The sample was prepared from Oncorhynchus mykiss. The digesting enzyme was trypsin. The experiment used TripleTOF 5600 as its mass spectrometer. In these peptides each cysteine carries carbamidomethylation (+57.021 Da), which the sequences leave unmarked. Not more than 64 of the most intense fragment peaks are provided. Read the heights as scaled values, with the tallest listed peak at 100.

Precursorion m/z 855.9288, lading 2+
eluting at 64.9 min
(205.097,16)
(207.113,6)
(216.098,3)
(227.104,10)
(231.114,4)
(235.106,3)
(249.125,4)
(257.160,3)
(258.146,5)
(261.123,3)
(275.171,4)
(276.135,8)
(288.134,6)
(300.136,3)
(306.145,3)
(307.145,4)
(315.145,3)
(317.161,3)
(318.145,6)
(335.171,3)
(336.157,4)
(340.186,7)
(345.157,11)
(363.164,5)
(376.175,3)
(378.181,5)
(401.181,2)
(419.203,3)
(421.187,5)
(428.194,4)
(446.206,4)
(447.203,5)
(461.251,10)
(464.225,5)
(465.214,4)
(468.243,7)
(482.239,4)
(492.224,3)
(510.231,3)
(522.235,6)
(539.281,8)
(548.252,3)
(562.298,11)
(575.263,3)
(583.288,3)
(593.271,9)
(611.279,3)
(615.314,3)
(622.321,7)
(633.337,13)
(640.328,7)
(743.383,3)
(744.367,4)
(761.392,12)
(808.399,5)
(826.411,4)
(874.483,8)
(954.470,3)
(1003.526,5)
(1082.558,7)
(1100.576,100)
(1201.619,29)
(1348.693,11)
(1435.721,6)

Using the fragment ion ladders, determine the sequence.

Precursor at m/z 855.9288 and 2+, hence neutral mass 1709.843 Da.

y series, C-terminal end first, starting from the mass of water plus a proton (19.018):
y2 275.171: +256.153 = possibly K + Q
y3 461.251: +186.080 = W
y4 562.298: +101.047 = T
y5 633.337: +71.039 = A
y6 761.392: +128.055 = Q
y7 874.483: +113.091 = L/I
y8 1003.526: +129.043 = E
y9 1100.576: +97.050 = P
y10 1201.619: +101.043 = T
y11 1348.693: +147.074 = F
y12 1435.721: +87.028 = S
Interval from the last y ion to the full peptide (MH+): 275.13 = possibly F + Q, or K + M(+15.99)

Starting from a proton (1.007), the b series reads from the N-terminus:
b2 205.097: +204.090 = possibly F + G
b3 276.135: +71.038 = A
b4 363.164: +87.029 = S
b5 510.231: +147.067 = F
b6 611.279: +101.048 = T

From these steps alone: <gap 204.090>ASFTPELQATW<gap 256.153>. L is written for L/I.

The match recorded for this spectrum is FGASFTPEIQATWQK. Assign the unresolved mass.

204.090 Da is FG, whose residues add up to 204.090.
256.153 Da is QK, whose residues add up to 256.154.
Whole peptide: calculated 1709.841 Da, measured 1709.843.

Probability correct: 99%
Labelled peaks: y2 (275.171); y3 (461.251); y4 (562.298); y5 (633.337); y6 (761.392); y7 (874.483); y8 (1003.526); y9 (1100.576); y10 (1201.619); y11 (1348.693); y12 (1435.721); b2 (205.097); b3 (276.135); b4 (363.164); b5 (510.231); b6 (611.279); y2-H2O (257.160); y2-NH3 (258.146); y6-H2O (743.383); y6-NH3 (744.367); y9-H2O (1082.558); b4-H2O (345.157); b5-H2O (492.224); b6-H2O (593.271); a4 (335.171); a5 (482.239); a6 (583.288); internal SF-CO (207.113); internal GAS (216.098); internal PE (227.104); internal FT-H2O (231.114); internal SF (235.106); internal FT (249.125); internal TW (288.134); internal ASF (306.145); internal WQ (315.145); internal SFT-H2O (318.145); internal SFT (336.157); internal PEI (340.186); internal PEIQ (468.243); internal PEIQA (539.281); internal PEIQAT (640.328)